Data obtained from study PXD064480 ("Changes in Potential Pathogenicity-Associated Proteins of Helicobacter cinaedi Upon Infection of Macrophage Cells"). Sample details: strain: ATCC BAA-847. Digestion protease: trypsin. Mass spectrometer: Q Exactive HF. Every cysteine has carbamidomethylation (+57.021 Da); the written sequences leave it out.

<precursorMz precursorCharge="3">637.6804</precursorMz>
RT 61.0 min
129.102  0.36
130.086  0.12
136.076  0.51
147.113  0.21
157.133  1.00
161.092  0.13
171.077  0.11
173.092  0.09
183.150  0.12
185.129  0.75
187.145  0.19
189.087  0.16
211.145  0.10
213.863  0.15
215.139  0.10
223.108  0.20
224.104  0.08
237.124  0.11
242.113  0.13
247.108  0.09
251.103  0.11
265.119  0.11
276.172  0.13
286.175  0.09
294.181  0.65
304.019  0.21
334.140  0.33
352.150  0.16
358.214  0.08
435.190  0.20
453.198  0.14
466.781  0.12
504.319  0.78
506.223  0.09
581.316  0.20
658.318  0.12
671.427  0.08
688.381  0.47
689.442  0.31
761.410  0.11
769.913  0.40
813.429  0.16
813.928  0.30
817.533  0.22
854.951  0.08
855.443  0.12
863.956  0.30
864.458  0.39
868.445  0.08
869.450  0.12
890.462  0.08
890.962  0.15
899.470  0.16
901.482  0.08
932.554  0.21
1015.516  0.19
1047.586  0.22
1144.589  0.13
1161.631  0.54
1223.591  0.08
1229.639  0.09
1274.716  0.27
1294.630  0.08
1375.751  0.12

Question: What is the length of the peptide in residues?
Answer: It contains 17 residues.

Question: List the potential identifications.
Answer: IATSYTINDDKGKPIFK, 0.99

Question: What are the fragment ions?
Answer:
- 129.102: y1-18
- 130.086: y1-17
- 136.076: imm Y
- 147.113: y1
- 157.133: a2
- 161.092: internal TS-28
- 171.077: internal TS-18
- 173.092: internal AT
- 183.150: internal PI-28
- 185.129: b2
- 187.145: internal TI-28
- 189.087: internal TS
- 211.145: internal PI
- 215.139: internal TI
- 223.108: internal SY-28
- 237.124: internal YT-28
- 247.108: internal YT-18
- 251.103: internal SY
- 265.119: internal YT
- 276.172: y2-18
- 286.175: b3
- 294.181: y2
- 334.140: internal TSY-18
- 352.150: internal TSY
- 358.214: internal PIF
- 453.198: internal TSYT
- 466.781: y8^2
- 504.319: y4
- 581.316: y10^2
- 688.381: y12^2
- 689.442: y6
- 761.410: y13-17^2
- 769.913: y13^2
- 813.429: y14^2
- 813.928: y14^2+i
- 817.533: y7
- 854.951: y15-18^2
- 855.443: y15-17^2
- 863.956: y15^2
- 864.458: b8
- 890.462: y16-18^2
- 890.962: y16-17^2
- 899.470: y16^2
- 932.554: y8
- 1047.586: y9
- 1144.589: y10-17
- 1161.631: y10
- 1274.716: y11
- 1375.751: y12

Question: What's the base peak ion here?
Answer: Ion a2 is the peak at m/z 157.133: the first 2 residues (IA), charge 1+, minus CO.

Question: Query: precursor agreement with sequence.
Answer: Theoretical m/z = 637.6789, thus error = +2.3 ppm.